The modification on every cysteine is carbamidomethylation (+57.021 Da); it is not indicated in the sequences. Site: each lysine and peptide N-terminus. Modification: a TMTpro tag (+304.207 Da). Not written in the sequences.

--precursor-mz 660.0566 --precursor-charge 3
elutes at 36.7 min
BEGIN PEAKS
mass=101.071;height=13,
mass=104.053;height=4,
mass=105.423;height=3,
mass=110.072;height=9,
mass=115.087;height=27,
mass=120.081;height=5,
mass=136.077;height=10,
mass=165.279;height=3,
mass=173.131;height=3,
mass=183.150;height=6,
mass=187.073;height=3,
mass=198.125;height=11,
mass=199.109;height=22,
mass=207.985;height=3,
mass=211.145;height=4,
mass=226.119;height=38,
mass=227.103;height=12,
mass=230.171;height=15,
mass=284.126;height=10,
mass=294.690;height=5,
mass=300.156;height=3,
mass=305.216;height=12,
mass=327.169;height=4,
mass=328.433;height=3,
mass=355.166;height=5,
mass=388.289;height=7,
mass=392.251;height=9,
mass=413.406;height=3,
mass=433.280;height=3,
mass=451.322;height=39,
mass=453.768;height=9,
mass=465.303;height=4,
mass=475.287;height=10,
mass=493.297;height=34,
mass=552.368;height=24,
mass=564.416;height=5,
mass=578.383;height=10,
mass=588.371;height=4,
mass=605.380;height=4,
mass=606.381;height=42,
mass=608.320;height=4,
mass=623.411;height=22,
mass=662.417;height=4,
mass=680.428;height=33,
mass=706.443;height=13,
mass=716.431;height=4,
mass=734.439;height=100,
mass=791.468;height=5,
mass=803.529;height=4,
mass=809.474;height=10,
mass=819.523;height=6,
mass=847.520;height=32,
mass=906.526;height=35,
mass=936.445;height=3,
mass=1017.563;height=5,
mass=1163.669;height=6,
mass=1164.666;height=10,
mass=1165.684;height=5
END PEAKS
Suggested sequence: STLQLPQPEGATK
Estimated probability: 99%
Could also be: none
Error: +4.4 ppm
Intensity explained: 79%
Bonds covered: 11 of 12
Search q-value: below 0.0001
Protein: Regulating synaptic membrane exocytosis protein 3 (Rims3, Q80U57)
Position in protein: 65-77
Species: Mus musculus
Assignments:
101.071 → immonium Q
183.150 → int(LP-CO)
187.073 → int(EG)
198.125 → int(PQ-CO)
199.109 → int(PE-CO)
211.145 → int(LP)
226.119 → int(PQ)
227.103 → int(PE)
284.126 → int(PEG)
305.216 → whole tag
355.166 → int(QPE)
392.251 → b1
451.322 → y1
453.768 → y6^2+
465.303 → a2
475.287 → b2-H2O
493.297 → b2
552.368 → y2
578.383 → a3
588.371 → b3-H2O
606.381 → b3
623.411 → y3
662.417 → y4-H2O
680.428 → y4
706.443 → a4
716.431 → b4-H2O
734.439 → b4
791.468 → y5-H2O
809.474 → y5
847.520 → b5
906.526 → y6
1017.563 → y7-NH3

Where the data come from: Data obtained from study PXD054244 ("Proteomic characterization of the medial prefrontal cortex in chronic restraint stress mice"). Derived from Mus musculus. Experimental condition: material: medial prefrontal cortex. Proteolytic enzyme: trypsin. What were the spectra measured on? Orbitrap Fusion Lumos.